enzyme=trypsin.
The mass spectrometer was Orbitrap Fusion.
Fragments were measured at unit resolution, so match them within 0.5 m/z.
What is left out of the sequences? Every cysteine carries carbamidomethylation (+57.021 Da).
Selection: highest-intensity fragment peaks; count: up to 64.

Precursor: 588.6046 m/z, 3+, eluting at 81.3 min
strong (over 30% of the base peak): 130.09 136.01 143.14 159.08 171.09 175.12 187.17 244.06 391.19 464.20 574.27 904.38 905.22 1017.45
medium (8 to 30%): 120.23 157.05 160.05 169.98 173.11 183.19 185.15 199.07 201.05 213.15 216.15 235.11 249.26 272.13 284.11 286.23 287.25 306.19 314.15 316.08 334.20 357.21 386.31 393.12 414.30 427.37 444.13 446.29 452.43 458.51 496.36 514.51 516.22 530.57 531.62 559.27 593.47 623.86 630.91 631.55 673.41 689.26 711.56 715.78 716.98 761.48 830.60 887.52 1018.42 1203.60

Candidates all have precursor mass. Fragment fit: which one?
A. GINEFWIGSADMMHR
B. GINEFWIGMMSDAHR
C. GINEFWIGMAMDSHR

GINEFWIGSADMMHR, option A.

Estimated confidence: very strong
What each peak is: 120.23 [imm. F] | 143.14 [a2] | 157.05 [y1-H2O or y2++] | 159.08 [imm. W] | 171.09 [b2] | 175.12 [y1] | 414.30 [b4] | 574.27 [y4] | 689.26 [y5] | 904.38 [y8] | 905.22 [y8 isotope] | 1017.45 [y9] | 1018.42 [y9 isotope] | 1203.60 [y10]